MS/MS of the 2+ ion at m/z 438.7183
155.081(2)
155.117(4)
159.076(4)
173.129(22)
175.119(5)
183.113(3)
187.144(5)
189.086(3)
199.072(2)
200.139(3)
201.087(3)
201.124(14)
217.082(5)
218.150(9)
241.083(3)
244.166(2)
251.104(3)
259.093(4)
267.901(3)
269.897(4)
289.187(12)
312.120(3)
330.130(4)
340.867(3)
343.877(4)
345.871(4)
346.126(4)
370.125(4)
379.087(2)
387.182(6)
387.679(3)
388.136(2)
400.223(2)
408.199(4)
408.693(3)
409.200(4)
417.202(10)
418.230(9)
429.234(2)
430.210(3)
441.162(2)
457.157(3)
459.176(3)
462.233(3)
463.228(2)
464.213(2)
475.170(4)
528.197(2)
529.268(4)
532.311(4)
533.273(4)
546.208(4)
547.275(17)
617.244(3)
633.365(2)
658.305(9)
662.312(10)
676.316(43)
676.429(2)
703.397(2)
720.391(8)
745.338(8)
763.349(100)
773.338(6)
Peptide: LSEEEAAK [firm]
Modifications: none
Theoretical neutral mass: 875.4236 Da
Explained intensity: 69%
Bond coverage: 6 of 7
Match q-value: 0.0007
Neutral mass: 875.422 Da
Peak annotations: {"173.129": "a2", "183.113": "b2-H2O", "189.086": "internal SE-CO", "199.072": "internal SE-H2O", "200.139": "y2-H2O", "201.087": "internal EA", "201.124": "b2", "217.082": "internal SE", "218.150": "y2", "241.083": "internal EE-H2O", "259.093": "internal EE", "289.187": "y3", "312.120": "internal EEA-H2O", "330.130": "internal EEA", "346.126": "internal SEE", "370.125": "internal EEE-H2O", "388.136": "internal EEE", "400.223": "y4-H2O", "418.230": "y4", "430.210": "prec-NH3^2", "459.176": "internal EEEA", "475.170": "internal SEEE", "529.268": "y5-H2O", "547.275": "y5", "658.305": "y6-H2O", "676.316": "y6", "745.338": "y7-H2O", "763.349": "y7"}

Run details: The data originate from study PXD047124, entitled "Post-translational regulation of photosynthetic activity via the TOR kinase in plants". Source species: Nicotiana benthamiana. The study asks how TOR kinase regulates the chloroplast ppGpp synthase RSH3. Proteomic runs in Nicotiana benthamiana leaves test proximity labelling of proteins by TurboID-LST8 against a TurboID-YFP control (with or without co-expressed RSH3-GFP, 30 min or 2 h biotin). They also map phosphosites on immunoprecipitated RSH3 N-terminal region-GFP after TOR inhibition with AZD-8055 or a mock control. Sample details: material: leaf; treatment: biotin labelling; time: 2 h; extract: streptavidin enrichment of biotinylated proteins. Protein digestion was performed with trypsin. The mass spectrometer used was Q Exactive, with HCD as the fragmentation method.